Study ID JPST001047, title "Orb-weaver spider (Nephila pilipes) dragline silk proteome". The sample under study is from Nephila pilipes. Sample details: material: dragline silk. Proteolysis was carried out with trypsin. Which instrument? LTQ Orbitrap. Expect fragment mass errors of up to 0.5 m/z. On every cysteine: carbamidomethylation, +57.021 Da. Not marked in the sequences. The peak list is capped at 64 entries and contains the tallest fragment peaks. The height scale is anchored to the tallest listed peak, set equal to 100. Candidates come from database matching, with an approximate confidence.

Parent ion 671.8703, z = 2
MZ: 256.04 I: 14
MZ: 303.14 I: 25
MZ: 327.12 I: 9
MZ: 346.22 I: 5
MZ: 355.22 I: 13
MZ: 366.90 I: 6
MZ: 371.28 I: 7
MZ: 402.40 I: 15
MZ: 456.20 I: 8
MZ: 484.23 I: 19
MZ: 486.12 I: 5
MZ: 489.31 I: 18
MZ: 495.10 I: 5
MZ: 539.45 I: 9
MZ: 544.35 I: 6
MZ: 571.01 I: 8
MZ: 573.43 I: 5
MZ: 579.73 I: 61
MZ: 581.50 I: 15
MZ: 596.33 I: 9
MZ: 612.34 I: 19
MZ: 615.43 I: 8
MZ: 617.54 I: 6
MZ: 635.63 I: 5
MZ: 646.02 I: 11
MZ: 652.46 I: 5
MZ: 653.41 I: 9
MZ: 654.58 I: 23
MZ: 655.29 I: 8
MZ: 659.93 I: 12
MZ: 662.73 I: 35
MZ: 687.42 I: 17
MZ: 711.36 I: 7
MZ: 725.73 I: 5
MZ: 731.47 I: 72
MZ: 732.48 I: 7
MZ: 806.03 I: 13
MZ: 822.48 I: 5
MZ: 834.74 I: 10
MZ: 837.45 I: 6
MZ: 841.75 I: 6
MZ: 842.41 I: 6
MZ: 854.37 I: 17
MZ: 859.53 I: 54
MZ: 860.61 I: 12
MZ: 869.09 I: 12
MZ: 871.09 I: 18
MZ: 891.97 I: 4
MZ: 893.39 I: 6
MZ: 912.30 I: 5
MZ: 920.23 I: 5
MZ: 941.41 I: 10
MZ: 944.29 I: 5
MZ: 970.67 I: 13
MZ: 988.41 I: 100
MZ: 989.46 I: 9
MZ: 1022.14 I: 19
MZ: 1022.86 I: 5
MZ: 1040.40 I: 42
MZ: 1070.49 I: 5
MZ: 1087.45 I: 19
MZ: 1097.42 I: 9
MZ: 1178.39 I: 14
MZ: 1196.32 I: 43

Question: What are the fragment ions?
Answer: 988.41 -> y_10 | 731.47 -> y_8 | 579.73 -> y_12++ | 859.53 -> y_9 | 1196.32 -> b_13 | 1040.40 -> b_11 | 662.73 -> precursor-H2O++ | 303.14 -> y_3 | 1087.45 -> y_11 | 612.34 -> b_6 | 484.23 -> b_5 | 489.31 -> y_5 | 854.37 -> b_9 | 402.40 -> y_4 | 256.04 -> b_3 | 355.22 -> b_4 | 860.61 -> y_9 isotope | 941.41 -> b_10 | 989.46 -> y_10 isotope | 327.12 -> a_4 | 1097.42 -> b_12 | 456.20 -> a_5 | 615.43 -> y_13++ | 732.48 -> y_8 isotope | 617.54 -> y_6 | 842.41 -> y_9-NH3 | 544.35 -> y_11++ | 837.45 -> b_9-NH3 | 1070.49 -> y_11-NH3 | 652.46 -> b_7-NH3

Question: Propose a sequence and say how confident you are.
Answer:
- IAAVEQGGQSVGVK (confidence 99%)